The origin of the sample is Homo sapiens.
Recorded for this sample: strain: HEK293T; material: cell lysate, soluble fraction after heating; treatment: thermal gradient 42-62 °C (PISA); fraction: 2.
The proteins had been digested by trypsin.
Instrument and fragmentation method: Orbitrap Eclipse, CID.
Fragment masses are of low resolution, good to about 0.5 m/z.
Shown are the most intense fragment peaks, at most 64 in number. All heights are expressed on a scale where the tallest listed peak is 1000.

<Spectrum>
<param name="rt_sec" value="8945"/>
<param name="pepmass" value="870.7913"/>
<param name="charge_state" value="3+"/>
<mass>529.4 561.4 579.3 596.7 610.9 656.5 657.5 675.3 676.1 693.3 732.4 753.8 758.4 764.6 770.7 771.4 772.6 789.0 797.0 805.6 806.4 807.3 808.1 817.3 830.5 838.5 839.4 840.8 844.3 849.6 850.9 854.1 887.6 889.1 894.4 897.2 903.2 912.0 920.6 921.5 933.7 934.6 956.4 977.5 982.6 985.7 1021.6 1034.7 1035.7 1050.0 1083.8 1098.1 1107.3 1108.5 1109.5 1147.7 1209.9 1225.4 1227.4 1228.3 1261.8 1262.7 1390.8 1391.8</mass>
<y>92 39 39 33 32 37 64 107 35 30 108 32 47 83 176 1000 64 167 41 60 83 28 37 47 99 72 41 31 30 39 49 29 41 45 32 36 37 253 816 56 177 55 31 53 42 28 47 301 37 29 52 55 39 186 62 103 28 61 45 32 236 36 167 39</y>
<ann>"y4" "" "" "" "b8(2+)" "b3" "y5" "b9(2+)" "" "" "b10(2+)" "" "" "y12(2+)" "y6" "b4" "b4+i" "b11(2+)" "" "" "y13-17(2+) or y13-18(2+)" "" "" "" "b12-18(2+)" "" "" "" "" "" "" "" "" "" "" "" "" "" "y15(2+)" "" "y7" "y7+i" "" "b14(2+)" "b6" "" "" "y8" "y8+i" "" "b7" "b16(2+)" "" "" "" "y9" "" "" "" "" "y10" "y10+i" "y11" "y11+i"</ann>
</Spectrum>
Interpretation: (tmtpro)-GFFDPNTHENLTYLQLLQR, secure
Modified residues: a TMTpro tag on the N-terminus
Mass error: -1.6 ppm
Explained intensity: 70%
Bond coverage: 13 of 18
Measured neutral mass: 2609.352 Da